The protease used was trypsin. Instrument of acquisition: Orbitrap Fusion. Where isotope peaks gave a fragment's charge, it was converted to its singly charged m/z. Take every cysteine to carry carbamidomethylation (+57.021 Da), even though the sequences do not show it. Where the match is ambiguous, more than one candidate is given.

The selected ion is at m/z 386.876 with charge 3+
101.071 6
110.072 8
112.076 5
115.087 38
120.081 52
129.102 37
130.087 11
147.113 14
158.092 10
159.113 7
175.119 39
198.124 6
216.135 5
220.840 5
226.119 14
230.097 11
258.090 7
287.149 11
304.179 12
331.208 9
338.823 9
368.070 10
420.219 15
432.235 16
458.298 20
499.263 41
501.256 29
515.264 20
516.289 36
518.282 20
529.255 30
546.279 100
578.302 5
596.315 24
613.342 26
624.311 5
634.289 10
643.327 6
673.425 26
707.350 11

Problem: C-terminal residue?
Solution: Arginine, symbol R.

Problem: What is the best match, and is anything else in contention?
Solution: FRQNPQGGVR
ID confidence: 0.99
Other contenders: n/a

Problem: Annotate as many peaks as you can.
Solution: immonium Q = 101.071, immonium F = 120.081, y1-NH3+ = 158.092, y1+ = 175.119, internal-PQ-CO = 198.124, internal-PQ = 226.119, b2-NH3+ = 287.149, b2+ = 304.179, y3+ = 331.208, b3+ = 432.235, y5-NH3+ = 499.263, y5+ = 516.289, a4+ = 518.282, b4-NH3+ = 529.255, b4+ = 546.279, y6-NH3+ = 596.315, y6+ = 613.342, b5+ = 643.327

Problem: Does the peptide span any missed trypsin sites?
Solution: The peptide has 1, after R2.

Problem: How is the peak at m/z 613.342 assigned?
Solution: The ion y6+ gives the peak at m/z 613.342; it corresponds to the last 6 residues (PQGGVR), charge 1+.

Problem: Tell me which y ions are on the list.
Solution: y1, y3, y5 and y6.

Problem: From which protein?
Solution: Acrosin (ACR, P10323), residues 33 to 42.